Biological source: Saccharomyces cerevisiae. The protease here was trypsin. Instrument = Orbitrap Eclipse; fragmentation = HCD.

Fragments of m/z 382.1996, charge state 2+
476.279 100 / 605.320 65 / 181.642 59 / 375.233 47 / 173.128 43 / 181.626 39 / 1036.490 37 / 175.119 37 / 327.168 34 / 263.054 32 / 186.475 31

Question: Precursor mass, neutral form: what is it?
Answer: Subtract 1.00728 from the m/z and multiply the result by 2: 762.385 Da.

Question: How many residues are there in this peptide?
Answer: It contains 7 residues.

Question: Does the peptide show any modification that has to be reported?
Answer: None to report.

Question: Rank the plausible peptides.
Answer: GTETSLR
Est. probability: 99%

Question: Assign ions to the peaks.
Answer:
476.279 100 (y4) / 605.320 65 (y5) / 181.642 59 (?) / 375.233 47 (y3) / 173.128 43 (?) / 181.626 39 (?) / 1036.490 37 (?) / 175.119 37 (y1) / 327.168 34 (?) / 263.054 32 (?) / 186.475 31 (?)

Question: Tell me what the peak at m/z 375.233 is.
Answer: Peak m/z 375.233 -> y3: the last 3 residues (SLR), charge 1+.

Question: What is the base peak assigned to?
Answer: You are looking at y4 at m/z 476.279, which corresponds to the last 4 residues (TSLR), charge 1+.

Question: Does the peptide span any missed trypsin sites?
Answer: No site was missed.